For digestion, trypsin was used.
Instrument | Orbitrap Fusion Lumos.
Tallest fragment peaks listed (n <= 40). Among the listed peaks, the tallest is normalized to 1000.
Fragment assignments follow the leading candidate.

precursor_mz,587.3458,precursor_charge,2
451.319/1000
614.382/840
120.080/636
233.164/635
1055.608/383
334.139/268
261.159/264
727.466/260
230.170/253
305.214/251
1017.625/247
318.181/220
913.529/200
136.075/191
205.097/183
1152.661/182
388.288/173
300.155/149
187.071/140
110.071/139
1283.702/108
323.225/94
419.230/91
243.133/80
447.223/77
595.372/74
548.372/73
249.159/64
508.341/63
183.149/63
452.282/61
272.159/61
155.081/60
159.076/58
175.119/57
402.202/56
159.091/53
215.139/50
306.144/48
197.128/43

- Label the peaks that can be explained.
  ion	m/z
y(1) +K[+304.2071]	451.319
y(2) +Y	614.382
y(3) +L	727.466
y(5) +GE	913.529
b(2) +LF	261.159
b(3) +G	318.181
b(4) +E	447.223
a(2)	233.164
a(4)	419.230
int. GE-CO	159.076
int. GE	187.071
int. FG	205.097
int. EL-CO	215.139
int. EL	243.133
int. GEL	300.155
int. FGE	334.139
F immonium	120.080
Y immonium	136.075
tag ion	305.214

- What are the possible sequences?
  LFGELYK[+304.2071] (secure)

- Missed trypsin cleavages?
  None present.

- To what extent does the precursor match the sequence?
  The theoretical m/z is 587.3456, which gives an error of +0.4 ppm.